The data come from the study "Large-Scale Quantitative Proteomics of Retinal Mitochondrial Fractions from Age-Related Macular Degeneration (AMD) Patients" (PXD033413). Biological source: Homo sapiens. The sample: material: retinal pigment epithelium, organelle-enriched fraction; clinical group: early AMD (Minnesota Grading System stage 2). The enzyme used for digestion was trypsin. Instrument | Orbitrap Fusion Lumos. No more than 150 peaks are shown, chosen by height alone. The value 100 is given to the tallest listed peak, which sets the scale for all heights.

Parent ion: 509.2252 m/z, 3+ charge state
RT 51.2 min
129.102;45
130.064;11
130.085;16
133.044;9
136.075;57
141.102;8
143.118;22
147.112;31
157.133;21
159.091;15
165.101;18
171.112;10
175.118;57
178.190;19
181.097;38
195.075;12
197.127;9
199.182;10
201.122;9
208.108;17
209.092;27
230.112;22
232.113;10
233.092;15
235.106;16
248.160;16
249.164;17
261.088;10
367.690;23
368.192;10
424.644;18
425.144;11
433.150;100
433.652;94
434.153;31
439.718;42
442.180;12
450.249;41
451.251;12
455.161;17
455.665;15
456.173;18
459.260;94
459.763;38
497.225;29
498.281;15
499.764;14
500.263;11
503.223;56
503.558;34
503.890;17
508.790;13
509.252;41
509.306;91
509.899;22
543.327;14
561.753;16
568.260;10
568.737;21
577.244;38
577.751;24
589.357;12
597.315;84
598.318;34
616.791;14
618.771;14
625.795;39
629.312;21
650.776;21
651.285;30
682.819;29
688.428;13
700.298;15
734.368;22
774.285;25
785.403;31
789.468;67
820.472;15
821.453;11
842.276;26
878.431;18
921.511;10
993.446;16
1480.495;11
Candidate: QPFC[Carbamidomethyl]DGSHFFQR, probability 0.99
Mods: carbamidomethylation on C4 | Molecular formula: C68H92N20O19S | Precursor mass error: -2.0 ppm | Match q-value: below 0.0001 | Order not shown by the fragments: Q1-P2, G6-S7, F10-Q11
Marked peaks:
133.044 imm C(cam)
175.118 y1
208.108 b2-H2O
209.092 b2-NH3
367.690 y5++
368.192 y5++ iso1
439.718 y7++
450.249 y3
451.251 y3 iso1
456.173 b8-H2O++
497.225 y8++
503.223 precursor-H2O+++
503.558 precursor-H2O+++ iso1
503.890 precursor-H2O+++ iso2
568.737 y9-NH3++
577.244 y9++
577.751 y9++ iso1
597.315 y4
598.318 y4 iso1
650.776 y10++
734.368 y5
774.285 b7-H2O
878.431 y7
993.446 y8